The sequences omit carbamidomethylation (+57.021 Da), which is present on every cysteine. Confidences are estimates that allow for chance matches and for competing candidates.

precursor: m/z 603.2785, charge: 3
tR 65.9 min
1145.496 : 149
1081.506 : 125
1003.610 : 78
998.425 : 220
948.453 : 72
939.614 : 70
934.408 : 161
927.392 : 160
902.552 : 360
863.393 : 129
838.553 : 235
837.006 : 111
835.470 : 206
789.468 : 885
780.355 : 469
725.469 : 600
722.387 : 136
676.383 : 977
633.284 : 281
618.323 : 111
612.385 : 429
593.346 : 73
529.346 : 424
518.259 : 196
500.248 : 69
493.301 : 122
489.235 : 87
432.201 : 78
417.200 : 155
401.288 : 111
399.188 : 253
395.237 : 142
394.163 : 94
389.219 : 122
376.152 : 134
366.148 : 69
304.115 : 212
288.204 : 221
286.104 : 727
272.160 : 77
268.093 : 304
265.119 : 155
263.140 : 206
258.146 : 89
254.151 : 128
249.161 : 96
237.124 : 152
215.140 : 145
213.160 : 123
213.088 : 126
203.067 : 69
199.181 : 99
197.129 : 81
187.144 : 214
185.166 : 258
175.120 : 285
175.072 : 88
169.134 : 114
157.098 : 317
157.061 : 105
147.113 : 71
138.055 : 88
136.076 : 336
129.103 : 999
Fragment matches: y1 +K 147.113 | y3 +NQ 389.219 | y4 +E 518.259 | y5 +D 633.284 | y6 +F 780.355 | y7 +M[+15.9949] 927.392 | y8 +A 998.425 | y9 +F 1145.496 | b2 +GV 157.098 | y4-H2O 500.248 | y7-CH4SO 863.393 | a2 129.103 | a3 258.146 | internal FAM[+15.9949] 366.148 | internal ETY-H2O 376.152 | internal ETY 394.163 | Y immonium 136.076
Call: GVETYLFAM[+15.9949]FDENQK
Estimated probability: 99%
Calculated mass: 1806.8135 Da | Matched intensity: 28% | Bond coverage: 9 of 14 | Observed mass: 1806.814 Da | Stretches of unproven order: G1-V2, E3-L6, N13-Q14

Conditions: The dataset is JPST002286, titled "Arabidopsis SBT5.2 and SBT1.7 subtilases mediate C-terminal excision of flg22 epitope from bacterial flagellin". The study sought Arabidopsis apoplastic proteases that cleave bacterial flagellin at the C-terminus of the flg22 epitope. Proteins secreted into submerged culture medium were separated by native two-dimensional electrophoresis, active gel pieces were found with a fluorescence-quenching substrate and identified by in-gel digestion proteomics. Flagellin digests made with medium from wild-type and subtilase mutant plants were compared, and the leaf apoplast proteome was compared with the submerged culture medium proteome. Apoplastic fluid or o-chlorophenol-extracted culture medium proteins (or gel pieces) reduced with TCEP, alkylated, Lys-C/trypsin digested, C18 desalted; flagellin digests extracted without trypsin. Nano-LC C18, Q Exactive DDA, HCD top10. The sample: organism: Arabidopsis thaliana; strain: Columbia; material: submerged culture medium; genotype: wild type; medium: B5 liquid medium with 1% sucrose; extract: Lys-C/trypsin digest. The proteins underwent trypsin digestion. Setup: Q Exactive, HCD.